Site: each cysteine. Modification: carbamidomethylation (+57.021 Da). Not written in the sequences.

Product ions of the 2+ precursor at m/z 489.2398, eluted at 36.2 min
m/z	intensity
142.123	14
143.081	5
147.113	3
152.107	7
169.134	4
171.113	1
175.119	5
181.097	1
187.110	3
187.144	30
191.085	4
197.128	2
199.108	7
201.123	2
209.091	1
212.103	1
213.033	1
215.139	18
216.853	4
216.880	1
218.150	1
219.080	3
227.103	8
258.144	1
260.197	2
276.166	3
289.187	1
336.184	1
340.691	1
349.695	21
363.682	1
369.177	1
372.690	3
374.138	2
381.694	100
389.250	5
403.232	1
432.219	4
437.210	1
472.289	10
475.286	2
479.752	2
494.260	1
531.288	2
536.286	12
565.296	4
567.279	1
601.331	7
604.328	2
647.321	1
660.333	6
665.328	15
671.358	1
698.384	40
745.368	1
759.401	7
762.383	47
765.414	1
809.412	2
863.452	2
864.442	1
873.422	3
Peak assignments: y1 (175.12) | a2 (191.09) | b2 (219.08) | y3 (403.23) | y7-NH3²⁺ (437.21) | y4 (531.29) | y5 (660.33) | y6 (759.40) | y7-NH3 (873.42)
Hits:
- SMVEQLDR: 0.90
Precursor error: +0.3 ppm
Intensity explained: 7%
Bonds covered: 5 of 7
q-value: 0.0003
Taxon: Bos taurus
Stretches of unproven order: S1-M2, L6-D7

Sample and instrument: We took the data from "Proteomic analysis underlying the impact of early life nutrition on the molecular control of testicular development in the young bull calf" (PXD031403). Organism of origin: Bos taurus. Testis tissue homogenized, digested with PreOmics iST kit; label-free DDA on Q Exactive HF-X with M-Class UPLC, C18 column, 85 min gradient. Conditions of this sample: material: testes parenchyma. Proteins were proteolysed with trypsin. Peptide fragmentation: HCD.